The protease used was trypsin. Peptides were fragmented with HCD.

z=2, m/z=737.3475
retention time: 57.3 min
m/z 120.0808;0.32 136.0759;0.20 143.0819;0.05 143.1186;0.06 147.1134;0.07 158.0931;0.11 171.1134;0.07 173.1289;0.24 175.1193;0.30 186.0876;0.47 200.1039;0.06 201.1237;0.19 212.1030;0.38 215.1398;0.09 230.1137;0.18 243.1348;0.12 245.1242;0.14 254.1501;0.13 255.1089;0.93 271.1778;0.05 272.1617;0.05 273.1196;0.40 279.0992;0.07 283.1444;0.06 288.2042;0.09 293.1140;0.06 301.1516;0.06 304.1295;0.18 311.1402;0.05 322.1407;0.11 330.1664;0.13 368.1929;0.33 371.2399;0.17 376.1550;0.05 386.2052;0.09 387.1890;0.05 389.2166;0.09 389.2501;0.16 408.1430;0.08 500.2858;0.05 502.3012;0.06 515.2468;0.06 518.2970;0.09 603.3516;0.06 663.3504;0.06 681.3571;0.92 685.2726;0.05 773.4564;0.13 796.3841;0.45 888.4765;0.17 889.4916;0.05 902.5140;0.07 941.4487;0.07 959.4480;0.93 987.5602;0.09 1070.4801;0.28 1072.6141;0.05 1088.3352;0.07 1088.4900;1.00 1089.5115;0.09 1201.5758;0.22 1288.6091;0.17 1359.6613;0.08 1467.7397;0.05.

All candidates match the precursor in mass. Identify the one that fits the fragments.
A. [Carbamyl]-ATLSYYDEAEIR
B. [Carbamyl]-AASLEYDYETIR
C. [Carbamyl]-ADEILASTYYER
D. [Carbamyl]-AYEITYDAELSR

[Carbamyl]-AASLEYDYETIR, candidate B. b and y ions with a match: 3 for A, 14 for B, 2 for C and 2 for D.

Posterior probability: 0.99
Identified fragments: 136.0759: imm Y | 158.0931: a2 | 173.1289: int. SL-28 | 175.1193: y1 | 186.0876: b2 | 201.1237: int. SL | 215.1398: int. TI | 243.1348: int. LE | 245.1242: a3 | 254.1501: int. ASL-18 | 255.1089: b3-18 | 271.1778: y2-17 | 272.1617: int. ASL | 273.1196: b3 | 279.0992: int. YD | 288.2042: y2 | 293.1140: int. EY | 330.1664: int. SLE | 368.1929: b4-18 | 371.2399: y3-18 | 386.2052: b4 | 389.2501: y3 | 408.1430: int. EYD | 500.2858: y4-18 | 515.2468: b5 | 518.2970: y4 | 663.3504: y5-18 | 681.3571: y5 | 796.3841: y6 | 959.4480: y7 | 1070.4801: y8-18 | 1088.4900: y8 | 1201.5758: y9 | 1288.6091: y10